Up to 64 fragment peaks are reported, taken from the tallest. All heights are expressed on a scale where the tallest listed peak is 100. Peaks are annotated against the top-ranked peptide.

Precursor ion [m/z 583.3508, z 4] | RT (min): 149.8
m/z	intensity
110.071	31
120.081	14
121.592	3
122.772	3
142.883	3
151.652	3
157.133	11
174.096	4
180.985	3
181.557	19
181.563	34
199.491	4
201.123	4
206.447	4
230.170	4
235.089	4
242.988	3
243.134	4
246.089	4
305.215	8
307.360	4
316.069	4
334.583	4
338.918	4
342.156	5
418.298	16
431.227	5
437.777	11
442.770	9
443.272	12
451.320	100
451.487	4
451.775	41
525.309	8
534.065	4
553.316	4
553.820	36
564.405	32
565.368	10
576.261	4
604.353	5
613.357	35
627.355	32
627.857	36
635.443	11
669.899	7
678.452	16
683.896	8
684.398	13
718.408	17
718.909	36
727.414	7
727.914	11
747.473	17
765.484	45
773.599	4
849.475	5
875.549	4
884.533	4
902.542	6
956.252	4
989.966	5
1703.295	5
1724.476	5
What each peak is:
451.320 y1
564.405 y2
635.443 y3
418.298 b1
565.368 b2
678.452 b3
765.484 b4
902.542 b5
451.775 b5 2+
525.309 b6 2+
553.820 b7 2+
627.355 b8 2+
683.896 b9 2+
727.414 b10 2+
747.473 b4-H2O
884.533 b5-H2O
442.770 b5-H2O 2+
718.408 b10-H2O 2+
201.123 internal LS
243.134 internal LE
342.156 internal HFG
110.071 H immonium
120.081 F immonium
305.215 whole tag
627.857 b8 2+ 13C
684.398 b9 2+ 13C
727.914 b10 2+ 13C
Putative IDs: {"(+304.21)-LFLSHFGFLSLEALK(+304.21)": "99%"}
PTMs: a TMTpro tag on the N-terminus and a TMTpro tag on K15
Elemental formula: C101[13C]14H178N20[15N]4O26
Calculated mass: 2329.3695 Da
Bonds covered: 13 of 14
Protein match: Ral GTPase-activating protein subunit beta (RALGAPB, Q86X10)
Position in protein: 1110-1124
Measured neutral mass: 2329.374 Da

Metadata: The sample analysed here came from Homo sapiens. Sample details: strain: HEK293T; material: cell lysate; extract: DBIA-labelled cysteine peptides, streptavidin enrichment. Peptides were generated by digestion with trypsin. These are HCD spectra acquired on Orbitrap Eclipse.